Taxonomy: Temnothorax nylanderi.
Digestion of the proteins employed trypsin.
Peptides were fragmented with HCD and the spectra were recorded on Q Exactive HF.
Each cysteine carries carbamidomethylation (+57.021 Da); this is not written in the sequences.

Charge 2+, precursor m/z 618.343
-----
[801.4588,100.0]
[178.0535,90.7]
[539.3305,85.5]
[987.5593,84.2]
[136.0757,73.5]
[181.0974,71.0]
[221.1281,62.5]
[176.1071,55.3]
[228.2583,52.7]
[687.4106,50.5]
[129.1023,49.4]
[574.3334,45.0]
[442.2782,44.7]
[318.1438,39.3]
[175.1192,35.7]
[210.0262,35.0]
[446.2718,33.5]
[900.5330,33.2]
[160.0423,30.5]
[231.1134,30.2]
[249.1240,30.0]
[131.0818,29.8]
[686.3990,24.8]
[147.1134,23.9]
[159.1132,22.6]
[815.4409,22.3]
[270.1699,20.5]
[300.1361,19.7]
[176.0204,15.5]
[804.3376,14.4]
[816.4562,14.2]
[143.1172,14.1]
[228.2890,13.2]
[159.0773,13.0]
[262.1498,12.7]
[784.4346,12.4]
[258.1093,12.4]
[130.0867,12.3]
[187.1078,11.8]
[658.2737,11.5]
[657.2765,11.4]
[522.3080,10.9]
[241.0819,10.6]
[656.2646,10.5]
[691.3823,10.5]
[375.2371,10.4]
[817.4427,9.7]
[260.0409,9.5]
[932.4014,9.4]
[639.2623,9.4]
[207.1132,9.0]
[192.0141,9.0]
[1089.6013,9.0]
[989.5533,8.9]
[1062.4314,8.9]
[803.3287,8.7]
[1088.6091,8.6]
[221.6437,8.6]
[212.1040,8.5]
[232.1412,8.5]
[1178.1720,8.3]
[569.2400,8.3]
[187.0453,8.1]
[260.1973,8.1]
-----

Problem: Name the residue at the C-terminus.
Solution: It is arginine (R).

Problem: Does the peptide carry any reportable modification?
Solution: None to report.

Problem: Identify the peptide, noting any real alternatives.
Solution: FTSVNLQALSR
Assignment confidence: 99%
Alternatives: n/a

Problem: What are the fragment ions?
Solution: 801.4588 (y7+); 987.5593 (y9+); 221.1281 (a2+); 687.4106 (y6+); 574.3334 (y5+); 318.1438 (b3-H2O+); 175.1192 (y1+); 446.2718 (y4+); 900.5330 (y8+); 231.1134 (b2-H2O+); 249.1240 (b2+); 262.1498 (y2+); 784.4346 (y7-NH3+); 375.2371 (y3+); 1088.6091 (y10+)